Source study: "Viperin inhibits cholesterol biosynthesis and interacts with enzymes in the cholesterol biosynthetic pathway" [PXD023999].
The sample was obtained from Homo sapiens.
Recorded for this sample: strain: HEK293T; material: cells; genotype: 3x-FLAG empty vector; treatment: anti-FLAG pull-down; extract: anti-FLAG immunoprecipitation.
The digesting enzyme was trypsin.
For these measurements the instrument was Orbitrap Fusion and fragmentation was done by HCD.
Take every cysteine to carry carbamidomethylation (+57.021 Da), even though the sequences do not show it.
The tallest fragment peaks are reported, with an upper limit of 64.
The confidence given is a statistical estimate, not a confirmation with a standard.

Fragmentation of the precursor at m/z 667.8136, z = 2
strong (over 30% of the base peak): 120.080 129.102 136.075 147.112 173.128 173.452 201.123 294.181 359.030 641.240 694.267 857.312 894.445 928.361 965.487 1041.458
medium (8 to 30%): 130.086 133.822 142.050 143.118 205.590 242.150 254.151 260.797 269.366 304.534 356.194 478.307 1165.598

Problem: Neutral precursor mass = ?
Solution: The neutral mass is 1333.613 Da, from (m/z − 1.00728) × 2.

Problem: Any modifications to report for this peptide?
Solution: Yes, specifically cyclisation to pyroglutamate on the N-terminus.

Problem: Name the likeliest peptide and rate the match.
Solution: (pyro)-QAEMNHYALFK [99%]

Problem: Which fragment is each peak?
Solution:
147.112  y1
294.181  y2
478.307  y4
694.267  b6
857.312  b7
928.361  b8
1041.458  b9
129.102  y1-H2O
130.086  y1-NH3
120.080  imm F
136.075  imm Y

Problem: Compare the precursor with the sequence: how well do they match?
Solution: Computed m/z 667.8135, giving +0.1 ppm error.

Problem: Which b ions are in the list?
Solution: b6, b7, b8 and b9.